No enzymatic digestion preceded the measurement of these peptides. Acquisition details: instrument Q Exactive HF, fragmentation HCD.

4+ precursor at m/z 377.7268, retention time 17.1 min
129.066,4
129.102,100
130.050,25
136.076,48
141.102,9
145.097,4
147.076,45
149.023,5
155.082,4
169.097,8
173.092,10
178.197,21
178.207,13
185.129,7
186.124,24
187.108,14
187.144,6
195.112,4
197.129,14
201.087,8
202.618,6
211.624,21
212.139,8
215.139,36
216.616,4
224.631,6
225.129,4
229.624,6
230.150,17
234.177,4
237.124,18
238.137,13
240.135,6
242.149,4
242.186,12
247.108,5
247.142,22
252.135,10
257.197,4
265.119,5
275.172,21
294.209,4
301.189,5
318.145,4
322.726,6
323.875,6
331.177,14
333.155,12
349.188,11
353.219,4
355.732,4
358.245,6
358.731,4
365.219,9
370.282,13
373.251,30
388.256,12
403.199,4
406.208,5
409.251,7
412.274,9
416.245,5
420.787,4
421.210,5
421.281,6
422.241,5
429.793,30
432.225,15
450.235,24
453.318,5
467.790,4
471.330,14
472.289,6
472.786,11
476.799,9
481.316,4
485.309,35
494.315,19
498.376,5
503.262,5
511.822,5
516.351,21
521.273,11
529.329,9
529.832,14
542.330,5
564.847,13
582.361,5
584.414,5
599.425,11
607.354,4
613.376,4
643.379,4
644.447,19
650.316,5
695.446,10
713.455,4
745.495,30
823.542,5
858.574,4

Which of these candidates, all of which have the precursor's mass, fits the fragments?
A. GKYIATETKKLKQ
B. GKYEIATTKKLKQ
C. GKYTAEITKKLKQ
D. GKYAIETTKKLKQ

Answer: C, GKYTAEITKKLKQ.

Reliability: 99%
Peak assignments: 136.08 (imm(Y)); 147.08 (y1); 215.14 (IT internal); 485.31 (y8-H2O 2+); 429.79 (y7 2+); 373.25 (y6 2+); 745.50 (y6); 130.05 (y1-NH3); 186.12 (b2); 450.24 (b4); 516.35 (y4); 275.17 (y2); 494.32 (y8 2+); 644.45 (y5); 237.12 (YT-CO internal); 230.15 (TK internal); 432.23 (b4-H2O); 529.83 (y9 2+); 331.18 (b3-H2O); 197.13 (IT-H2O internal); 471.33 (ITKK internal); 370.28 (KKL internal); 242.19 (KL internal); 388.26 (y3); 349.19 (b3); 521.27 (b5); 252.14 (b5-H2O 2+); 173.09 (TA internal); 212.14 (TK-H2O internal); 201.09 (AE internal); 169.10 (b2-NH3); 421.28 (y7-NH3 2+); 358.25 (TKK internal); 187.14 (IT-CO internal); 322.73 (y5 2+); 503.26 (b5-H2O); 265.12 (YT internal); 422.24 (a4); 247.11 (YT-H2O internal); 498.38 (KKLK internal); 650.32 (b6); 420.79 (y7-H2O 2+); 216.62 (b4-H2O 2+); 129.07 (y1-H2O); 155.08 (TA-H2O internal); 257.20 (KK internal); 858.57 (y7); 145.10 (TA-CO internal)